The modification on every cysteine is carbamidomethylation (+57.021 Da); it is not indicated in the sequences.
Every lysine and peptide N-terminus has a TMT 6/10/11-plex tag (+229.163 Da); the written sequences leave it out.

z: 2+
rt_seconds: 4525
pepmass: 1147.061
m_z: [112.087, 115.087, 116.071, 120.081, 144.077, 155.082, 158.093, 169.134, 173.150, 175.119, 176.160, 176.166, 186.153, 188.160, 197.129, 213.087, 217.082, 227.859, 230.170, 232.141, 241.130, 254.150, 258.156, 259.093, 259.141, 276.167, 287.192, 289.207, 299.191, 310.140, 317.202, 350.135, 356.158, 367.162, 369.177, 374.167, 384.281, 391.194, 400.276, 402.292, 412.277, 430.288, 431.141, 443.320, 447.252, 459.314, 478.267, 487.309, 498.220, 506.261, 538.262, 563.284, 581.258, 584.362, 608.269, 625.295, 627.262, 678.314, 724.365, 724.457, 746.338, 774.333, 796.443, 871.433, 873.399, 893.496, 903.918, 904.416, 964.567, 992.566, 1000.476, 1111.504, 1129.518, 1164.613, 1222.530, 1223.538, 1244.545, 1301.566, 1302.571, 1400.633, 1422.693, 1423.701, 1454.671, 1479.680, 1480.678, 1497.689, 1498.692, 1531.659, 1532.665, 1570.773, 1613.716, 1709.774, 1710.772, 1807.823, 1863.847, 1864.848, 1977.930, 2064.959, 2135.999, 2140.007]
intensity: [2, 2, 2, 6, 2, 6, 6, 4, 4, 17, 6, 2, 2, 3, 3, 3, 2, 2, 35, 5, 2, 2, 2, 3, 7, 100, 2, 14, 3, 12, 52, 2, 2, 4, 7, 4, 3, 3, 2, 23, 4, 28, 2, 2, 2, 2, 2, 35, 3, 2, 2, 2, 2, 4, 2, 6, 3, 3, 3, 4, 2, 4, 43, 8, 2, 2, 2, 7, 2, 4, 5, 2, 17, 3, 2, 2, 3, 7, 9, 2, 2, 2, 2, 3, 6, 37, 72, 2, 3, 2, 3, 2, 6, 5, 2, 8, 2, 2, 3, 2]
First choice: SIGPPDPVGDEEFVSFDTR
Probability correct: 0.99
Chemical formula: C99[13C]4H154N23[15N]O35; Monoisotopic mass: 2292.1113 Da; Residues whose order the peaks leave open: P5-D6
Assigned peaks: immonium R-NH3 at 112.087; immonium F at 120.081; internal-GP at 155.082; y(1)-NH3 at 158.093; internal-PV-CO at 169.134; y(1) at 175.119; internal-PV at 197.129; internal-PD at 213.087; internal-DT at 217.082; tag ion at 230.170; internal-PVG at 254.150; y(2)-H2O at 258.156; internal-EE at 259.093; y(2)-NH3 at 259.141; y(2) at 276.167; a(1) at 289.207; internal-PPD at 310.140; b(1) at 317.202; internal-SFD at 350.135; internal-GPPD at 367.162; internal-DPVG at 369.177; y(3)-NH3 at 374.167; y(3) at 391.194; a(2) at 402.292; b(2)-H2O at 412.277; b(2) at 430.288; internal-GDEE at 431.141; a(3) at 459.314; b(3) at 487.309; internal-PVGDE at 498.220; internal-PPDPV at 506.261; y(4) at 538.262; internal-PPDPVG at 563.284; internal-PDPVGD at 581.258; b(4) at 584.362; y(5)-NH3 at 608.269; y(5) at 625.295; internal-PVGDEE at 627.262; y(6) at 724.365; b(6) at 796.443; y(7) at 871.433; b(7) at 893.496; y(16) 2+ at 903.918; a(8) at 964.567; b(8) at 992.566; y(8) at 1000.476; y(9)-H2O at 1111.504; y(9) at 1129.518; b(10) at 1164.613; y(10) at 1244.545; y(11) at 1301.566; y(11) iso1 at 1302.571; y(12) at 1400.633; b(12) at 1422.693; b(12) iso1 at 1423.701; y(13)-H2O at 1479.680; y(13) at 1497.689; y(15) at 1709.774; y(17) at 1863.847

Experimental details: Derived from Drosophila melanogaster. Digest: trypsin. Fragmentation technique: HCD.